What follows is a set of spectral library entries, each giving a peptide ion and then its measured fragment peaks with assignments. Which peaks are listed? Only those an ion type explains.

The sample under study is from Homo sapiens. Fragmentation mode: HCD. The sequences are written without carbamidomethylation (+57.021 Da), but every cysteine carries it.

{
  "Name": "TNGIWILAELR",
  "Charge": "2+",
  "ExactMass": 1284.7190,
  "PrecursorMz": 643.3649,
  "moz": [159.092,172.072,175.119,188.103,199.071,216.098,255.109,271.176,272.176,273.119,285.155,288.204,300.170,358.209,368.193,369.177,386.203,417.246,488.284,555.258,572.280,601.367,634.359,714.451,900.531,1013.612,1070.633],
  "I": [11,7,9,4,2,30,7,2,3,68,3,16,4,14,3,2,7,7,17,2,3,38,3,40,100,8,25],
  "annotation": ["imm. W","internal NG","y1","a2","b2-NH3","b2","b3-H2O","y2-NH3","internal IW-CO","b3","internal NGI","y2","internal IW","a4","b4-H2O","b4-NH3","b4","y3","y4","b5-NH3","b5","y5","prec-H2O++","y6","y7","y8","y9"]
}
How sure: near certain, 99%

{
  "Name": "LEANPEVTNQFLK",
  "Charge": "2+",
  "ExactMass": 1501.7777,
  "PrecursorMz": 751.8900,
  "moz": [120.081,129.103,130.087,147.113,158.092,186.087,199.108,212.102,215.139,227.102,243.134,260.197,297.120,314.170,315.130,326.172,344.157,400.218,407.267,410.207,411.186,428.214,491.227,518.305,529.288,535.325,538.292,595.319,637.285,649.368,669.319,849.481,978.518,1058.556,1075.577,1189.617,1243.622,1260.653],
  "I": [2,2,2,6,2,6,2,1,28,10,50,2,4,17,4,5,1,2,4,1,2,12,1,1,4,5,44,2,2,7,4,18,10,4,100,11,2,16],
  "annotation": ["imm. F","y1-H2O","y1-NH3","y1","internal AN-CO","internal AN","internal PE-CO","internal NP","a2","internal PE","b2","y2","internal EAN-H2O","b3","internal EAN","internal PEV","internal TNQ","a4","y3","b4-H2O","b4-NH3","b4","internal TNQF","y4-NH3","y9-H2O++","y4","y9++","y10++","b6-NH3","y5","internal PEVTNQ","y7","y8","y9-NH3","y9","y10","y11-NH3","y11"]
}
How sure: very likely, 90%

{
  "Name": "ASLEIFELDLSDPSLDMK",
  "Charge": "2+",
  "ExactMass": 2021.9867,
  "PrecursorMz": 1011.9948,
  "moz": [147.113,173.129,201.123,213.087,215.139,243.135,244.166,254.150,272.164,278.153,330.166,373.206,383.193,401.203,413.200,690.351,805.373,892.415,1005.485,1120.520,1218.602,1233.602,1362.645,1509.738,1622.821],
  "I": [13,5,13,7,24,26,10,29,6,7,13,7,14,40,20,100,16,31,18,31,5,24,18,30,5],
  "annotation": ["y1","internal SL-CO","internal SL","internal DP","internal LE-CO","internal LE","a3","b3-H2O","b3","y2","internal SLE","a4","b4-H2O","b4","internal LSDP","y6","y7","y8","y9","y10","b11","y11","y12","y13","y14"]
}
How sure: near certain, 99%

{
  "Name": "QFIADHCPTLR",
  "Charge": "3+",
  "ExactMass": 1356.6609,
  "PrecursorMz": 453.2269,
  "moz": [101.071,110.072,120.081,133.043,157.133,175.119,185.128,215.139,243.655,248.140,253.092,258.123,288.202,298.097,324.131,347.668,392.200,447.554,449.714,476.222,485.230,486.301,541.773,557.274,646.333],
  "I": [13,77,55,18,16,40,14,15,6,7,9,8,14,6,7,8,45,12,8,13,32,100,23,29,43],
  "annotation": ["a1","imm. H","imm. F","imm. C(cam)","internal IA-CO","y1","internal IA","internal TL","y4++","a2","internal DH","b2-H2O","y2","internal HC","internal ADH","b6-H2O++","y6++","prec-NH3+++","y7++","y8-H2O++","y8++","y4","y9++","b5-H2O","y5"]
}
How sure: near certain, 99%